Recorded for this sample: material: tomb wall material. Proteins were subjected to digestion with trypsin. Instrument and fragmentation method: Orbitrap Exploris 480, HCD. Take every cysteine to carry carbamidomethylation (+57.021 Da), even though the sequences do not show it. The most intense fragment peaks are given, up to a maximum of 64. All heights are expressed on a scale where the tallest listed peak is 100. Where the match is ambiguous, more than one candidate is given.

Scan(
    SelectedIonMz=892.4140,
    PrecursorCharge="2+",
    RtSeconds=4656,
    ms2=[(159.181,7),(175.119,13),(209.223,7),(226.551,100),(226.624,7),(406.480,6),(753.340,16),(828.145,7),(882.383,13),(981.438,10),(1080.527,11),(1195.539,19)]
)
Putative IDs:
1. SADTTLDVVEGMQFDR | 0.90
Mods: none; Chemical formula: C74H118N20O29S; Matched intensity: 38%; Observed mass: 1782.813 Da
Fragment assignments:
mz,ion
175.119,y1
753.340,y6
882.383,y7
981.438,y8
1080.527,y9
1195.539,y10